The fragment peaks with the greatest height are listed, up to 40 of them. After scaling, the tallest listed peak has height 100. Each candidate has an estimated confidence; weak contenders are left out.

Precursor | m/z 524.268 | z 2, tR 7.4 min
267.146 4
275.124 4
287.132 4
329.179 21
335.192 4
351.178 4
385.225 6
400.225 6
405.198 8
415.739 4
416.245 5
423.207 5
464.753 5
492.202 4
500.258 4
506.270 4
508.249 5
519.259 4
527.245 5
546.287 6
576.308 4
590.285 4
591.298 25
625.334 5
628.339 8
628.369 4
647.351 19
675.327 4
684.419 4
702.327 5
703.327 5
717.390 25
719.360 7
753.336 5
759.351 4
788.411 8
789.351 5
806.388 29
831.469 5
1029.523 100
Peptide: QLSQSVEEK (very strong, 99%)
Monoisotopic mass: 1046.5244 Da | Share of listed intensity explained: 28% | Backbone bonds with an ion: 4 of 8 | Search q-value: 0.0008 | Taxon: Saccharomyces cerevisiae
Ions assigned: b3+ = 329.179; y6-H2O++ = 351.178; y3+ = 405.198; b5-NH3+ = 527.245; y5+ = 591.298; b6-H2O+ = 625.334; y6-NH3+ = 702.327; y6+ = 719.360; y7+ = 806.388

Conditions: Organism: Saccharomyces cerevisiae. Conditions of this sample: strain: BY4741; material: isolated vacuoles; genotype: vps35 deletion; time: stationary phase. Proteins were proteolysed with trypsin. Instrument used: timsTOF Pro.